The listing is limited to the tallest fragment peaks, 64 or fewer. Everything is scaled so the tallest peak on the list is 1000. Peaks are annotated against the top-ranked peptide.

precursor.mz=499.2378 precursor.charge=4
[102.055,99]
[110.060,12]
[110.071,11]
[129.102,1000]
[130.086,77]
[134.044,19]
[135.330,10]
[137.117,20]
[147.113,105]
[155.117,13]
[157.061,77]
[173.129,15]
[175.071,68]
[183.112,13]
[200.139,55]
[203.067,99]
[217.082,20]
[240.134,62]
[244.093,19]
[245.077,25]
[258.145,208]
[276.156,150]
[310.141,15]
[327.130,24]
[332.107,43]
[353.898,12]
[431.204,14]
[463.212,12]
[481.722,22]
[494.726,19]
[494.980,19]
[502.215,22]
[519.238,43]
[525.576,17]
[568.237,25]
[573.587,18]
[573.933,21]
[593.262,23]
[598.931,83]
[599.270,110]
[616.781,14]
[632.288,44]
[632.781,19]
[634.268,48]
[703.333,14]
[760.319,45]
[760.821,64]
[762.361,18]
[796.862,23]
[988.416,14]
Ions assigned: 147.11 y1 +K; 276.16 y2 +E; 519.24 y4 +QD; 634.27 y5 +D; 762.36 y6 +K; 568.24 y9(2+) +EED; 632.29 y10(2+) +K; 796.86 y13(2+) +ESI; 598.93 y15(3+) +SD; 200.14 b2 +AK; 616.78 b11(2+); 573.59 b15(3+); 129.10 y1-H2O; 130.09 y1-NH3; 258.15 y2-H2O; 502.22 y4-NH3; 988.42 y8-H2O; 183.11 b2-NH3; 494.73 precursor-H2O(4+); 494.98 precursor-NH3(4+); 332.11 internal SDE; 102.06 imm(E); 599.27 y15(3+) iso1
Possible sequences:
1. AKSDESIKEEDKDQDEK [almost certain, 99%]
Elemental formula: C80H132N22O37
Mass error: +4.9 ppm
Explained intensity: 74%
Bond coverage: 9 of 16
Residues whose order the peaks leave open: A1-K2, S3-D4, E5-I7, E9-D11, Q14-D15

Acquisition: Species: Homo sapiens. Experimental condition: material: formalin-fixed paraffin-embedded tumor tissue; clinical group: diffuse large B-cell lymphoma; mixed: patient tumor and super-SILAC cell line standard; extract: tryptic peptides, strong anion exchange fractionation. The proteins had been digested by trypsin. The experiment used HCD for fragmentation.